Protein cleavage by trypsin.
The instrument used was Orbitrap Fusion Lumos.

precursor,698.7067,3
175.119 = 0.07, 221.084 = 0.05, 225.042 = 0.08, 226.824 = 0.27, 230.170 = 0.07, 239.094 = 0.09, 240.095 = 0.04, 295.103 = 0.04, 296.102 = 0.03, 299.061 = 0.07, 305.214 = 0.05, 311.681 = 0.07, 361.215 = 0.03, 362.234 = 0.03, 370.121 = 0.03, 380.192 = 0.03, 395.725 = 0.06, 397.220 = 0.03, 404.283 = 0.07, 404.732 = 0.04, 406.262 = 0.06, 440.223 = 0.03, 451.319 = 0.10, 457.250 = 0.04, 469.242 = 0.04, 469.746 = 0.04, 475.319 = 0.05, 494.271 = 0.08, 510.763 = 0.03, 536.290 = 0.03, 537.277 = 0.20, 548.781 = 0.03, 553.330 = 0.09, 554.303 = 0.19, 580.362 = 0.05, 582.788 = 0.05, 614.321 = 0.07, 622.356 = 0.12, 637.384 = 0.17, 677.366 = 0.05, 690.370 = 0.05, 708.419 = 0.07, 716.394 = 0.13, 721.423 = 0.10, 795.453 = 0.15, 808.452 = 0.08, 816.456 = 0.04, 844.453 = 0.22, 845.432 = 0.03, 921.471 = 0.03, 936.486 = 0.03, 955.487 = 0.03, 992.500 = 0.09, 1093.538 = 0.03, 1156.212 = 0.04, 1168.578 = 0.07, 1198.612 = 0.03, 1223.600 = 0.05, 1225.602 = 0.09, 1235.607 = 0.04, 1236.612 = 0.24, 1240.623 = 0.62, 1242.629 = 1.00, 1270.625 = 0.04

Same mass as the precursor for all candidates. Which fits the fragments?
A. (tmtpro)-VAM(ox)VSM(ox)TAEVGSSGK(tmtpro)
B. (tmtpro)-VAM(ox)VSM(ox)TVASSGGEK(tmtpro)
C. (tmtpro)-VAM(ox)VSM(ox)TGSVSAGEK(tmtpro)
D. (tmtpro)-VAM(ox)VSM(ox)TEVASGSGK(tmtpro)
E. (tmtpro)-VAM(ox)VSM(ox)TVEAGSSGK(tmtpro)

(tmtpro)-VAM(ox)VSM(ox)TGSVSAGEK(tmtpro), listed as C. Series b and y, matched ions: 7 for A, 9 for B, 11 for C, 7 for D and 7 for E.

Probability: 99%
Annotation: 305.214 (tag ion); 404.283 (b1); 451.319 (y1); 475.319 (b2); 580.362 (y2); 622.356 (b3); 637.384 (y3); 708.419 (y4); 721.423 (b4); 795.453 (y5); 808.452 (b5); 955.487 (b6)
Probably co-isolated: (tmtpro)-TFYQPPGQR (2+), giving 175.119 (y1); 457.250 (y4); 553.330 (b2); 554.303 (y5); 716.394 (b3); 844.453 (b4); 992.500 (y8)